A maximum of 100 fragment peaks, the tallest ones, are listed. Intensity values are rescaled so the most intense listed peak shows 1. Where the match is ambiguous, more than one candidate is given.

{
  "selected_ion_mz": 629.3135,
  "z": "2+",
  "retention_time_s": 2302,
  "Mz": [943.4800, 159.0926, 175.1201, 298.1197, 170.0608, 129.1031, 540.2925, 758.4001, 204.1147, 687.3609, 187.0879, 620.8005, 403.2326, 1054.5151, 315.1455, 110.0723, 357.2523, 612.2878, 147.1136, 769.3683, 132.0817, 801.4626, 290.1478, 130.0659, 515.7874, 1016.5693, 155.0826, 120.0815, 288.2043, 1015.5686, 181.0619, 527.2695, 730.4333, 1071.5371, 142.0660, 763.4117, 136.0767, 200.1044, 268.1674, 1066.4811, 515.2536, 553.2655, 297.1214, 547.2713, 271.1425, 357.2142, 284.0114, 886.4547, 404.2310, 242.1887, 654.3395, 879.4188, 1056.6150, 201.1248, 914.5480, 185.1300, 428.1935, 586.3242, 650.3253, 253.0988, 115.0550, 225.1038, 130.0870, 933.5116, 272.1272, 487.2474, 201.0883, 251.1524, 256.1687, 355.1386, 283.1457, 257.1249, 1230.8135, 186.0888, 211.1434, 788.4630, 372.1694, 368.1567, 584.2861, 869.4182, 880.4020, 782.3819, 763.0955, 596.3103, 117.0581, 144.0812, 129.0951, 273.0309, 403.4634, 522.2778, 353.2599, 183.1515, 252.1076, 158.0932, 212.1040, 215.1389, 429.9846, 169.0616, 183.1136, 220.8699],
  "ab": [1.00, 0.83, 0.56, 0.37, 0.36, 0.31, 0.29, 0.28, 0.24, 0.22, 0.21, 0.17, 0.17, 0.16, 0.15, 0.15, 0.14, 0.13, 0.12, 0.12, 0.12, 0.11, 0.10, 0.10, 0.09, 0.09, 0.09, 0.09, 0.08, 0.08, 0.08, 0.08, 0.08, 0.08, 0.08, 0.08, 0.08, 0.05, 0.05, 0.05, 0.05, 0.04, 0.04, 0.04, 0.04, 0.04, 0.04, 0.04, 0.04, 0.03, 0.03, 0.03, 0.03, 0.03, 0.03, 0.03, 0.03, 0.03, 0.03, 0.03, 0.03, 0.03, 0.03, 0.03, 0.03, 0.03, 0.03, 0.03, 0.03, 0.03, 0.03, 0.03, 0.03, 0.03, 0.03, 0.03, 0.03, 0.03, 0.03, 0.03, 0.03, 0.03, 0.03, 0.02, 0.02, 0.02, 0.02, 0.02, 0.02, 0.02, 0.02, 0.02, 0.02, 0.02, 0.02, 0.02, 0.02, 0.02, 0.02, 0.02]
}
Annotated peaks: 110.0723 (imm. H), 120.0815 (imm. F), 158.0932 (y(1)-NH3), 159.0926 (imm. W), 175.1201 (y(1)), 186.0888 (internal-QG), 200.1044 (internal-QA), 251.1524 (internal-HL), 257.1249 (internal-GQA), 290.1478 (y(2)), 298.1197 (b(2)-NH3), 315.1455 (b(2)), 355.1386 (b(3)-NH3), 372.1694 (b(3)), 403.2326 (y(3)), 522.2778 (y(4)-H2O), 527.2695 (y(9)-H2O 2+), 540.2925 (y(4)), 620.8005 (p-NH3 2+), 687.3609 (y(5)), 758.4001 (y(6)), 886.4547 (y(7)), 943.4800 (y(8)), 1054.5151 (y(9)-NH3), 1066.4811 (b(9)-NH3), 1071.5371 (y(9))
Putative peptide: WQGQAFHLDR [99%]
PTMs: none | Molecular formula: C57H80N18O15 | Precursor mass error: +5.9 ppm | Protein match: Inner nuclear membrane protein Man1 (LEMD3, Q9Y2U8) | Protein positions: 765-774 | Taxon: Homo sapiens | Neutral mass: 1256.612 Da | Order taken from the database: none

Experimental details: The sample is from Homo sapiens. How were the ions fragmented? By HCD.